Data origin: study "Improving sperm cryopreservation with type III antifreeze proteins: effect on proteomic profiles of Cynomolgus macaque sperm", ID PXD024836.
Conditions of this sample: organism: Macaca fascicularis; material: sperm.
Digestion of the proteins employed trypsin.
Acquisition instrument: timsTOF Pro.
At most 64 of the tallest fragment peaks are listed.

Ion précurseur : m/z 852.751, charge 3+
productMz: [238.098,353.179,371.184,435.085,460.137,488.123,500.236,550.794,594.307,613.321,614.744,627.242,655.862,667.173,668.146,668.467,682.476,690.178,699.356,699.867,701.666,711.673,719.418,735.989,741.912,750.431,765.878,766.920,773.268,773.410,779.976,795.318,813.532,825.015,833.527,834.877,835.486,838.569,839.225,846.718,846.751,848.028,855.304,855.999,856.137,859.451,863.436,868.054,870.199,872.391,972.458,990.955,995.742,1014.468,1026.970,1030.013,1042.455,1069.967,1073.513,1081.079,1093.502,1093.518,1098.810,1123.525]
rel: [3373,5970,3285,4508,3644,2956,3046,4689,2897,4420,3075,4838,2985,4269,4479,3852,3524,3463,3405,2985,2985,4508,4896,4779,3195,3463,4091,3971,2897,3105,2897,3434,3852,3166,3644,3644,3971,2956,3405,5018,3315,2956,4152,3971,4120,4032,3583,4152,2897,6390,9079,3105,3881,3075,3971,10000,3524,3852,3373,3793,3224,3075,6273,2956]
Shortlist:
1. SPSVQ[Deamidated]IDSGSSIPSDQRPSVQIDR (confidence 0.40)
2. SPSVQIDSGSSIPSDQRPSVQIDR via the M+1 peak (confidence 0.10)
Observed mass: 2555.231 Da
Marked peaks, taking the likeliest candidate:
972.458  y18 2+
872.391  b9
353.179  b4-H2O
613.321  b6
699.356  y12 2+
846.751  precursor-H2O 3+
371.184  b4
1093.518  y20 2+
500.236  b5